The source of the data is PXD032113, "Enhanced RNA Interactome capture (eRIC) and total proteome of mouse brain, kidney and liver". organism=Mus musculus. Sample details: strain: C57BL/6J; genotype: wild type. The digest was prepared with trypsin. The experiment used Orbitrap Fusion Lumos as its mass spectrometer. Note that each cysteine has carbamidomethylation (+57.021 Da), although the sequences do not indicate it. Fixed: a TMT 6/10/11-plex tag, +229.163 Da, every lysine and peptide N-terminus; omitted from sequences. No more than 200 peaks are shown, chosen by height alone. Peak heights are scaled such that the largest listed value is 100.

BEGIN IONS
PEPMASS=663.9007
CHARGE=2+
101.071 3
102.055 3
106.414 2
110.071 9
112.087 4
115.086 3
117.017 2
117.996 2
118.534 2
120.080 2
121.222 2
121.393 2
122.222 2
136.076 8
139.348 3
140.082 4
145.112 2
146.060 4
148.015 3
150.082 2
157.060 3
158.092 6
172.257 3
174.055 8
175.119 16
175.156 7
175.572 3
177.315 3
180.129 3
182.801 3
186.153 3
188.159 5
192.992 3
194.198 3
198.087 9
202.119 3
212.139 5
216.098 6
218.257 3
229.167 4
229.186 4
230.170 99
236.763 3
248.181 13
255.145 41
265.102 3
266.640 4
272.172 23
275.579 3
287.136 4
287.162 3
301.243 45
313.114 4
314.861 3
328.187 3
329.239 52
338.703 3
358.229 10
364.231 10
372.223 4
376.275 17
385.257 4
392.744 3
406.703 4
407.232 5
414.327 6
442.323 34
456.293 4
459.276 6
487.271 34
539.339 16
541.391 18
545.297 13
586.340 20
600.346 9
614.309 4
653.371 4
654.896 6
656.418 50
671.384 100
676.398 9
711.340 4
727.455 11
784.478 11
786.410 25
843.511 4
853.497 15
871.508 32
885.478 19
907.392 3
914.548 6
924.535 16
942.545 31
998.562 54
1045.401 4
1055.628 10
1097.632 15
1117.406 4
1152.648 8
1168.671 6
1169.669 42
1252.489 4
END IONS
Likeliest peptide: VLVDAGSALPR
Probability: 99%
Mods: only the fixed ones | Calculated monoisotopic mass: 1325.7870 Da | Mass error: -0.1 ppm | Matched intensity: 65% | Protein's organism: Mus musculus | Residues the ladder does not order: none
Marked peaks: 671.38 y7, 230.17 intact tag, 998.56 y10, 329.24 b1, 656.42 b4, 301.24 a1, 255.15 y2-NH3, 442.32 b2, 871.51 b7, 942.55 b8, 786.41 y8, 272.17 y2, 885.48 y9, 541.39 b3, 175.12 y1, 924.54 b8-H2O, 853.50 b7-H2O, 727.46 b5, 784.48 b6, 1055.63 b9, 198.09 AGS-H2O internal, 600.35 y6, 216.10 AGS internal, 158.09 y1-NH3, 654.90 precursor-H2O^2, 414.33 a2, 914.55 a8, 456.29 y4, 112.09 Imm-R-NH3, 843.51 a7, 653.37 y7-H2O, 385.26 y3, 287.14 AGSA internal, 328.19 LVD internal